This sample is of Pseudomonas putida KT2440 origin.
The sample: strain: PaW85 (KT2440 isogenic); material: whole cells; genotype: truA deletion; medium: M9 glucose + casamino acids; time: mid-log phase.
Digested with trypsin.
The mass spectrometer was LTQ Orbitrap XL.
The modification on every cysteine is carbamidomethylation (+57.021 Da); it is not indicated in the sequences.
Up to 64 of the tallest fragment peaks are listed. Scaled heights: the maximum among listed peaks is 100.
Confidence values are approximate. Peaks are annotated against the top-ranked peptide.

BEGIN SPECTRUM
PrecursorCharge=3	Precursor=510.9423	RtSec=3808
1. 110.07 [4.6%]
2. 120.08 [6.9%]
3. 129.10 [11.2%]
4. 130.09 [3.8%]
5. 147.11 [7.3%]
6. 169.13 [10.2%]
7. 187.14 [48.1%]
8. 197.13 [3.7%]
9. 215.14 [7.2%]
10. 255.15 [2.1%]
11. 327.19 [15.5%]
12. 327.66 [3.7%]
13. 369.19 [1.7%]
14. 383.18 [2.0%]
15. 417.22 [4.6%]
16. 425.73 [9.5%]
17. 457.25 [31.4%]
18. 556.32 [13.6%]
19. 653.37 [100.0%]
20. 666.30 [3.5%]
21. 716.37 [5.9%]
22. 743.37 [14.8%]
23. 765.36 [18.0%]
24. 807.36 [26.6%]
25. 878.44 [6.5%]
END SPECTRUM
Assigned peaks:
110.07: imm. H
129.10: a2
169.13: int. PV-CO
197.13: int. PV
255.15: y2-NH3
327.19: y6²⁺
383.18: b7²⁺
457.25: y4
556.32: y5
653.37: y6
716.37: y13²⁺
765.36: b7
878.44: b8
Candidate: VGTNHQQLPVNAPR
Chance of being right: 0.90
Precursor mass error: -0.8 ppm
Share of listed intensity explained: 62%
Bonds covered: 5 of 13
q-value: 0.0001
Residues whose order the peaks leave open: G2-Q7, N11-R14